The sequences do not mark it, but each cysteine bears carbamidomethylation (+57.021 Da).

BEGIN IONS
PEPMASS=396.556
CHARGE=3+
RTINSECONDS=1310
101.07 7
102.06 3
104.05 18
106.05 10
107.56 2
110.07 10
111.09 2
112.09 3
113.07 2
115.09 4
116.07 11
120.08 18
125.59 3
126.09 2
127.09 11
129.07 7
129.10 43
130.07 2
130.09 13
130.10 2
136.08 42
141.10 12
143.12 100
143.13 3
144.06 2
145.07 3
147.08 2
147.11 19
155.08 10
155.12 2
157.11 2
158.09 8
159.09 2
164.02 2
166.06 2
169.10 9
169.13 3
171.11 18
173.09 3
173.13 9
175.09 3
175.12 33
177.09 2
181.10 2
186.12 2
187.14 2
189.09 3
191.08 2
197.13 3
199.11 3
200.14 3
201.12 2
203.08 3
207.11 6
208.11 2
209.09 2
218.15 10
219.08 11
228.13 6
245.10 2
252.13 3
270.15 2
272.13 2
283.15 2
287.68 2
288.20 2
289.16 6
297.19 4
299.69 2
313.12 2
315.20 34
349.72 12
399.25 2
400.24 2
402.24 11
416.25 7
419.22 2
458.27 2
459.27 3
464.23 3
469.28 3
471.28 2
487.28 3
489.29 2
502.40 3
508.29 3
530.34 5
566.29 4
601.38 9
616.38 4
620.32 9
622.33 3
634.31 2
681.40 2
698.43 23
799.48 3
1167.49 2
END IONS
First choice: GLM[Oxidation]ATPAKLNR (confidence 99%)
Modified residues: oxidation on M3
Formula: C50H90N16O15S
Theoretical neutral mass: 1186.6492 Da
Cleavages seen: 8 of 10
Neutral mass: 1186.646 Da
Residues whose order the peaks leave open: G1-L2, M3-A4
Labelled peaks:
mz,ion
143.12,a(2)
175.12,y(1)
698.43,y(6)
104.05,imm M
171.11,b(2)
349.72,y(6)++
402.24,y(3)
601.38,y(5)
158.09,y(1)-NH3
289.16,y(2)
530.34,y(4)
297.19,int(PAK)
252.13,int(ATP-H2O)
799.48,y(7)
112.09,imm R-NH3
400.24,y(7)++
681.40,y(6)-NH3
157.11,y(1)-H2O
272.13,y(2)-NH3
270.15,int(ATP)

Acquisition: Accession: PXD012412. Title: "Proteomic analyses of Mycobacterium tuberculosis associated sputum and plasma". The study covers Mycobacterium tuberculosis and Homo sapiens. Proteomic survey of sputum and blood plasma from people with active tuberculosis, latent tuberculosis and healthy individuals, aiming to find biomarkers that distinguish infection outcomes. Recorded for this sample: extract: FASP tryptic digest. The protease here was trypsin. The spectra come from Q Exactive, and fragmentation was by HCD.